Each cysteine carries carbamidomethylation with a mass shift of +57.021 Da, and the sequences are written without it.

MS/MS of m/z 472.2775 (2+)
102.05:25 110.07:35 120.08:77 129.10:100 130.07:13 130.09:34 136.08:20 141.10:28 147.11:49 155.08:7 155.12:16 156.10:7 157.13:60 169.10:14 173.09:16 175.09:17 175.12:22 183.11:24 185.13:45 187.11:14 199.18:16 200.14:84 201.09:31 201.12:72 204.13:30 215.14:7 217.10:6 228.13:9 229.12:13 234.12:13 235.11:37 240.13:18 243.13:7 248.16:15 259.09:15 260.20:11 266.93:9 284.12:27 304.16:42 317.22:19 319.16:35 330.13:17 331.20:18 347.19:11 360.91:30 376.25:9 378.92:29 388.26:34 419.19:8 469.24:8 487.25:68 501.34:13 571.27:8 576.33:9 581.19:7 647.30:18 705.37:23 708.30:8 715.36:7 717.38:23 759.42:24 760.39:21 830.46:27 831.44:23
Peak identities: {"147.11": "y1 +K", "260.20": "y2 +I", "317.22": "y3 +G", "388.26": "y4 +A", "501.34": "y5 +I", "759.42": "y7 +EE", "830.46": "y8 +A", "185.13": "b2 +IA", "129.10": "y1-H2O", "130.09": "y1-NH3", "157.13": "a2", "330.13": "internal AEE", "102.05": "immonium E"}
Possible identities:
* IAEEIAGIK	99%
Elemental formula: C42H74N10O14
Calculated mass: 942.5386 Da
Precursor mass error: +2.0 ppm
Intensity explained: 29%
Cleavages seen: 7 of 8
Protein match: Uncharacterized protein (FUT82_10830, A0A0B7GVH1)
Order taken from the database: none

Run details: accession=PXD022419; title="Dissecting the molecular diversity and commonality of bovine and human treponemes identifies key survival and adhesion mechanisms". The sample: material: cell pellet. The proteins were cleaved with trypsin. Analysis was carried out on Q Exactive.